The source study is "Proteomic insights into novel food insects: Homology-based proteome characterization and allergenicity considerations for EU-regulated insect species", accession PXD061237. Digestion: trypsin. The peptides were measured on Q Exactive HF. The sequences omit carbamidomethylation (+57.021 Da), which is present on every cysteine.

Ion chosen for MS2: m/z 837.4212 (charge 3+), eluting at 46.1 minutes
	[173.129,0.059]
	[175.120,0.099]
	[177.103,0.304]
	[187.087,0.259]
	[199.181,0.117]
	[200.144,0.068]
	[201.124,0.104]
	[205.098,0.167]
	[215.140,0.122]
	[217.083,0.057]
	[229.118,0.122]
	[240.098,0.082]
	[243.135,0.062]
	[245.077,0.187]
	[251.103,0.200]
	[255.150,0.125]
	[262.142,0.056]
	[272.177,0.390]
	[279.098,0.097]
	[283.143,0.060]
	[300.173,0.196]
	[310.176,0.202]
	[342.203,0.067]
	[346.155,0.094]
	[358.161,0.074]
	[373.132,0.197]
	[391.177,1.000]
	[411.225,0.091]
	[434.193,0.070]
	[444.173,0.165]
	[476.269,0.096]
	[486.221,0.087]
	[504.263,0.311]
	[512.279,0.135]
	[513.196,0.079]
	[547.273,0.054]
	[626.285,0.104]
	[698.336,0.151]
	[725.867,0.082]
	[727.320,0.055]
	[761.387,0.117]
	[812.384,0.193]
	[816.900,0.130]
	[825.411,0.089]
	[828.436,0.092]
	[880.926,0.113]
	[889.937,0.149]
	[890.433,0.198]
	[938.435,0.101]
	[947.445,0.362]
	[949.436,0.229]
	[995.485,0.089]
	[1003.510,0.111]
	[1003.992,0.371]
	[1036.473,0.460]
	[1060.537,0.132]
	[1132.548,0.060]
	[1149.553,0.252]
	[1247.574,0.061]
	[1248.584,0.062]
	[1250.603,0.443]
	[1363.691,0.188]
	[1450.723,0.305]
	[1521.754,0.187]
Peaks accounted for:
ion	m/z
y2+	310.176
y3+	411.225
y4+	512.279
y6+	698.336
y7+	812.384
y8+	949.436
y9+	1036.473
y10+	1149.553
y11+	1250.603
y12+	1363.691
y13+	1450.723
y13++	725.867
y14+	1521.754
y14++	761.387
y15++	825.411
y16++	889.937
y17++	947.445
y18++	1003.992
y19++	1060.537
b2+	205.098
b3+	391.177
b4+	504.263
y10-NH3+	1132.548
y15-NH3++	816.900
y16-H2O++	880.926
y17-H2O++	938.435
y18-NH3++	995.485
b2-H2O+	187.087
a2+	177.103
a4+	476.269
int(SL-CO)	173.129
int(SL)	201.124
int(LT)	215.140
int(DE-CO)	217.083
int(ID)	229.118
int(DE)	245.077
int(WL-CO)	272.177
int(WL)	300.173
int(LID)	342.203
int(IDE)	358.161
int(DEQA)	444.173
int(IDEQ)	486.221
y16++ 13C	890.433
Possible identities: {"GFWLIDEQASLTLSHNGETTYK": "99%"}
PTMs: none
Mass error: +11.6 ppm
Intensity explained: 82%
Cleavages seen: 18 of 21
Protein match: Apolipophorins (Q9U943)